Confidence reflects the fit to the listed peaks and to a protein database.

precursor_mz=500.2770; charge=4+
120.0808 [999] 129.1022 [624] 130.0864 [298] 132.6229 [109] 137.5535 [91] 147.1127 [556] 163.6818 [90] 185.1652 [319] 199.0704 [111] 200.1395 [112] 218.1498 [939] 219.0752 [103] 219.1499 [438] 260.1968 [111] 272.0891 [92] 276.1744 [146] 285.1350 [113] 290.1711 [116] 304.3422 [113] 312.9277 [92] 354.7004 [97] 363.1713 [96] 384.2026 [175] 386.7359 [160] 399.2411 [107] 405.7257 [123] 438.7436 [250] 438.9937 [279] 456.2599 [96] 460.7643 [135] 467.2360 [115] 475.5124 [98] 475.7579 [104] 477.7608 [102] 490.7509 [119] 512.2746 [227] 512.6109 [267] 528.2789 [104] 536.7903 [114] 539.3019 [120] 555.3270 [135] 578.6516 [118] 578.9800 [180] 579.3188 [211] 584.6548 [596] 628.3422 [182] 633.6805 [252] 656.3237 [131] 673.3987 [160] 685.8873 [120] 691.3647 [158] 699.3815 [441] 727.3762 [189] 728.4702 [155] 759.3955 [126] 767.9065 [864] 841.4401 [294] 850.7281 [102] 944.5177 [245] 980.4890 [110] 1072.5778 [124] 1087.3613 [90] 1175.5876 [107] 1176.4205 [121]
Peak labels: 147.1127 -> y1, 218.1498 -> y2, 673.3987 -> y6, 386.7359 -> y7^2, 944.5177 -> y9, 1072.5778 -> y10, 536.7903 -> y10^2, 584.6548 -> y16^3, 438.7436 -> y16^4, 633.6805 -> y17^3, 475.5124 -> y17^4, 384.2026 -> b3, 129.1022 -> y1-18, 130.0864 -> y1-17, 200.1395 -> y2-18, 528.2789 -> y10-17^2, 354.7004 -> b6-18^2, 219.1499 -> a2, 456.2599 -> internal IRAD, 120.0808 -> immonium F, 438.9937 -> y16^4 isotope
Best match: VFHVRSVTQGDVIRADAK, 0.99
PTMs: none
Calculated mass: 1997.0807 Da
Intensity explained: 49%
Cleavages seen: 9 of 17
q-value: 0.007
Precursor neutral mass: 1997.079 Da

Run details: Sample species: Trichoplusia ni. Proteolytic enzyme: trypsin. The instrument in this experiment was Orbitrap Exploris 480; ions were fragmented by HCD.